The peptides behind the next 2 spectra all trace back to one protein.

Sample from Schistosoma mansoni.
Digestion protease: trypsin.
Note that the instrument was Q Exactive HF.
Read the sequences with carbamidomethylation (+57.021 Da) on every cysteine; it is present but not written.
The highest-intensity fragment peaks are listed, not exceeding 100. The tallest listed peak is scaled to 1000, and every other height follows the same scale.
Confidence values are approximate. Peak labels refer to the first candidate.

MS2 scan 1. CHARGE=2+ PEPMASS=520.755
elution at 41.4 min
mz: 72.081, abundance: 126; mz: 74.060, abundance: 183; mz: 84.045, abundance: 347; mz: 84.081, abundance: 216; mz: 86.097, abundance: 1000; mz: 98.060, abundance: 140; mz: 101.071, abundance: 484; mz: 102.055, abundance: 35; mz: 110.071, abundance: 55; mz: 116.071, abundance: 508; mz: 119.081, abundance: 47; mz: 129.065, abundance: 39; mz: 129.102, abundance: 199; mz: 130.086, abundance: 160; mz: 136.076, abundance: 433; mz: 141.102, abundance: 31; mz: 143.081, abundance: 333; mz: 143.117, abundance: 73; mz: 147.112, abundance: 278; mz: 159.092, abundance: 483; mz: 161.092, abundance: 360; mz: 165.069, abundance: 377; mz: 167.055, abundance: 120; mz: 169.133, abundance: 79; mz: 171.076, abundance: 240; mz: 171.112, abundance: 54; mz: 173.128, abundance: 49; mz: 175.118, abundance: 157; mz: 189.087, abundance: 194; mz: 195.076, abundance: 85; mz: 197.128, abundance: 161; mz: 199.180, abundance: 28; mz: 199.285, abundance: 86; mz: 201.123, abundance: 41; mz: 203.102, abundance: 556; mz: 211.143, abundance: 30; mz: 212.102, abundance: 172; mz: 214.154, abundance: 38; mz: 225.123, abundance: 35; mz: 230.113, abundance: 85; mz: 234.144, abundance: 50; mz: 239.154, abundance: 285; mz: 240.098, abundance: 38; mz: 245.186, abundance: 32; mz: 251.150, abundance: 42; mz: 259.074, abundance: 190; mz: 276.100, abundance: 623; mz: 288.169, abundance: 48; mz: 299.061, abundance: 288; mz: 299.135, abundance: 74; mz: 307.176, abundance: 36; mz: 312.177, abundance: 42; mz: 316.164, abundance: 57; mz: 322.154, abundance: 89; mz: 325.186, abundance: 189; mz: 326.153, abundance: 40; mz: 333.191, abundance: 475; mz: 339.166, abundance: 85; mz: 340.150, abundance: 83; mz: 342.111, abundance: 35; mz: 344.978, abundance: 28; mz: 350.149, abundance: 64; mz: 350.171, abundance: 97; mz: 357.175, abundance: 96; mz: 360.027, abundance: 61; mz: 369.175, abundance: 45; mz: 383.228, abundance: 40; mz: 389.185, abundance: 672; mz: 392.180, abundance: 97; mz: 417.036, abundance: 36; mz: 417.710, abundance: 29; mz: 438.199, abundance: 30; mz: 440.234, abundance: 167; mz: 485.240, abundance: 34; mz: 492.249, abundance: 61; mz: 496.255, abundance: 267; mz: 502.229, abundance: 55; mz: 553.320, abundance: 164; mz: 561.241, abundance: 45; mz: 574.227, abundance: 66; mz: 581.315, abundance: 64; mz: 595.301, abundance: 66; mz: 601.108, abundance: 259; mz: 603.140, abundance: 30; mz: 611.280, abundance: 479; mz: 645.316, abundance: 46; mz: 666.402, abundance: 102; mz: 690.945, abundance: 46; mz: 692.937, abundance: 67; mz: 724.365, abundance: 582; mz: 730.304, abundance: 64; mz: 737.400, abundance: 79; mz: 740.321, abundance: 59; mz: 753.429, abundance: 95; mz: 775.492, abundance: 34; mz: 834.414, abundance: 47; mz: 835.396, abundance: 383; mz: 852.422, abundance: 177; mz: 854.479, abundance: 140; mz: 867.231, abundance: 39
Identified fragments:
| m/z | ion |
|---|---|
| 147.112 | y1+ |
| 333.191 | y2+ |
| 496.255 | y3+ |
| 611.280 | y4+ |
| 724.365 | y5+ |
| 852.422 | y6+ |
| 189.087 | b2+ |
| 129.102 | y1-H2O+ |
| 130.086 | y1-NH3+ |
| 316.164 | y2-NH3+ |
| 834.414 | y6-H2O+ |
| 835.396 | y6-NH3+ |
| 417.710 | y6-H2O++ |
| 171.076 | b2-H2O+ |
| 299.135 | b3-H2O+ |
| 161.092 | a2+ |
| 357.175 | int. QID |
| 392.180 | int. IDY |
| 74.060 | immonium T |
| 84.045 | immonium Q-NH3 |
| 84.081 | immonium K-NH3 |
| 86.097 | immonium L/I |
| 101.071 | immonium Q |
| 136.076 | immonium Y |
| 159.092 | immonium W |
Candidate: STQIDYWK [99%]

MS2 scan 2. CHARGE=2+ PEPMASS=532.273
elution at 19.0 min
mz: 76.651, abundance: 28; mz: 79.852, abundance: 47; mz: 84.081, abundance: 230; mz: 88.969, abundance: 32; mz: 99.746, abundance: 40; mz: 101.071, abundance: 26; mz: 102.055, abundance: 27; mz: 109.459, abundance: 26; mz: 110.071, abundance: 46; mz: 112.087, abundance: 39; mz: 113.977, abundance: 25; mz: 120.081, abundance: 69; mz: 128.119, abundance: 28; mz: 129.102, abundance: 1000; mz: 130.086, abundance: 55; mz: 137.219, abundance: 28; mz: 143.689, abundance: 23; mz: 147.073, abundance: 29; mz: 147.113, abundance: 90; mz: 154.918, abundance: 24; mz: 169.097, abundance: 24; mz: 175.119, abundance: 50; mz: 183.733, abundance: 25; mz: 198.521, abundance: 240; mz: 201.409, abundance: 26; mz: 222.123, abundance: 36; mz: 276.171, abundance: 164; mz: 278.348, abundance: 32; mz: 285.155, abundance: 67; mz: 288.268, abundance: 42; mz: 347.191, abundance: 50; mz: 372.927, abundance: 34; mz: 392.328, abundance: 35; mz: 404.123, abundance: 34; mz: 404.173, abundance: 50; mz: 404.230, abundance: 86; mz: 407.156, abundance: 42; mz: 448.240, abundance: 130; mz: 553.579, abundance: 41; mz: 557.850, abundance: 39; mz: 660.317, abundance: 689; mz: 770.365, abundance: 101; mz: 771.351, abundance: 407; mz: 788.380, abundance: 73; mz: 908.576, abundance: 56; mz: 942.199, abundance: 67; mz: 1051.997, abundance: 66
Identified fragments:
| m/z | ion |
|---|---|
| 147.113 | y1+ |
| 347.191 | y3+ |
| 448.240 | y4+ |
| 660.317 | y6+ |
| 276.171 | b2+ |
| 404.230 | b3+ |
| 129.102 | y1-H2O+ |
| 130.086 | y1-NH3+ |
| 770.365 | y7-H2O+ |
| 771.351 | y7-NH3+ |
| 84.081 | immonium K-NH3 |
| 101.071 | immonium Q |
| 102.055 | immonium E |
| 120.081 | immonium F |
Candidate: FKQPDTAEK [99%]

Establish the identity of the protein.
Lupus la ribonucleoprotein, putative (C4QIH2).

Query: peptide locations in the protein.
STQIDYWK (178-185), FKQPDTAEK (297-305).

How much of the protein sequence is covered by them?
5% of the protein: 17 of 372 residues.